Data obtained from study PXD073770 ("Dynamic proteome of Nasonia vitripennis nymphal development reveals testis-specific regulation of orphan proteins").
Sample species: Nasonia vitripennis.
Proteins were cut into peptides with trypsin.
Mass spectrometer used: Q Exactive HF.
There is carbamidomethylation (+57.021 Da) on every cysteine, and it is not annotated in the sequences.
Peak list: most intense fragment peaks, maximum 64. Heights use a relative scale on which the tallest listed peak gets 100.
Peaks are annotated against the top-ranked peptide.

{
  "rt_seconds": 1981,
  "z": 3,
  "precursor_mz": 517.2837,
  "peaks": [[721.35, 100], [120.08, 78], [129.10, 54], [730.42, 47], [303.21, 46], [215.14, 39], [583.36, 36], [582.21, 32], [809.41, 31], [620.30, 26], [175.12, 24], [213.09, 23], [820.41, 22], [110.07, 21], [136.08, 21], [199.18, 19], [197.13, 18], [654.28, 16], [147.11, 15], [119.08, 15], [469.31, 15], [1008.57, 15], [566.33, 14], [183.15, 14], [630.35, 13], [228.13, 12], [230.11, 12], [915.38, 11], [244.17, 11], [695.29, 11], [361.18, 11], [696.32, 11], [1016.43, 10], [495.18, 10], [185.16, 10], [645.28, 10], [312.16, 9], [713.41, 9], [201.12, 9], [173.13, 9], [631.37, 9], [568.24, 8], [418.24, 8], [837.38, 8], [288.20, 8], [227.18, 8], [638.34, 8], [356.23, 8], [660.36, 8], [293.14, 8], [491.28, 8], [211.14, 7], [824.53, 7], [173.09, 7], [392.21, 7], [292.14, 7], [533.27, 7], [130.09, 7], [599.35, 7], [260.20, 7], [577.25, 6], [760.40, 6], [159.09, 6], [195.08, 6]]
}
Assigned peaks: 175.12 is y1 | 303.21 is y2 | 418.24 is y3 | 533.27 is y4 | 620.30 is y5 | 721.35 is y6 | 361.18 is y6++ | 820.41 is y7 | 356.23 is b4 | 469.31 is b5 | 583.36 is b6 | 730.42 is b7 | 566.33 is b6-NH3 | 173.13 is int. VT-CO | 201.12 is int. VT | 228.13 is int. IN | 120.08 is Imm-F
First choice: KGVAINFVTSDDKR (confidence 0.99)
Calculated monoisotopic mass: 1548.8260 Da | Mass error: +2.1 ppm | Intensity explained: 43% | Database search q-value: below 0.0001 | Observed mass: 1548.829 Da | Residues the ladder does not order: K1-A4
Probable second peptide in the scan: ELPGHTGYLSCCR, charge 3, m/z 517.23; its peaks: 495.18 is y3 | 582.21 is y4 | 695.29 is y5 | 915.38 is y7 | 1016.43 is y8